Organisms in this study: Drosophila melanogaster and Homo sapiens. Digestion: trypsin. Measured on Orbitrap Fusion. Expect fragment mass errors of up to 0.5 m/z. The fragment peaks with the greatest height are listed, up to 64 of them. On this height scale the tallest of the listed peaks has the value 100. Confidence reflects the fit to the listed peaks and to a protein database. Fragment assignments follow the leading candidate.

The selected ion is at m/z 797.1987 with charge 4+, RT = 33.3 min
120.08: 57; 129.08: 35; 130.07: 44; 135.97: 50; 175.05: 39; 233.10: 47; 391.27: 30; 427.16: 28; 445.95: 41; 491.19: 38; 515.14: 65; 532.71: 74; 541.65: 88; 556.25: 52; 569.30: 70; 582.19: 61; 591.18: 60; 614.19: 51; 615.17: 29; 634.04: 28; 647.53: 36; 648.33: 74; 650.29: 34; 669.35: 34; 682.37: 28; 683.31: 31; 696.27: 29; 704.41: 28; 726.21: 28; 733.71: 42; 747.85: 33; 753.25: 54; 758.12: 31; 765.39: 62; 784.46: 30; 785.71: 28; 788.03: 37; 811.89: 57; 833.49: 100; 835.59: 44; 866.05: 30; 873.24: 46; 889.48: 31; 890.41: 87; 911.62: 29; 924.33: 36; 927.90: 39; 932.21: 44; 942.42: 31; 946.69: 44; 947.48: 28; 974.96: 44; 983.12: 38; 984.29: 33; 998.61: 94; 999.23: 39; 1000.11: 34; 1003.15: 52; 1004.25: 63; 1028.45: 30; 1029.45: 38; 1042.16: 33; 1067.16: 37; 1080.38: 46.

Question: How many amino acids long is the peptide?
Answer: Length: 27 residues.

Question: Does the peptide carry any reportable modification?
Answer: None to report.

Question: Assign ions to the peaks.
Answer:
| m/z | ion |
|---|---|
| 175.05 | y1 +R |
| 569.30 | y5 |
| 682.37 | y6 +L |
| 753.25 | y7 +A |
| 890.41 | y8 +H |
| 833.49 | y14(2+) |
| 946.69 | y16(2+) +IL |
| 427.16 | b7(2+) |
| 491.19 | b8(2+) +E |
| 541.65 | b9(2+) +T |
| 704.41 | b12(2+) +VLI |
| 1067.16 | b18(2+) |
| 391.27 | b6(2+) or b3 |
| 591.18 | b10(2+) or y10(2+) |
| 1003.15 | y17(2+) or b17(2+) |
| 135.97 | immonium Y |

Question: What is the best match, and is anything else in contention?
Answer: HRPYNLAETVLILHYLAQYHALPIALR, probability 99%

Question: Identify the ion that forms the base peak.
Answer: Assignment for m/z 833.49: y14(2+), i.e. the last 14 residues (HYLAQYHALPIALR), charge 2+.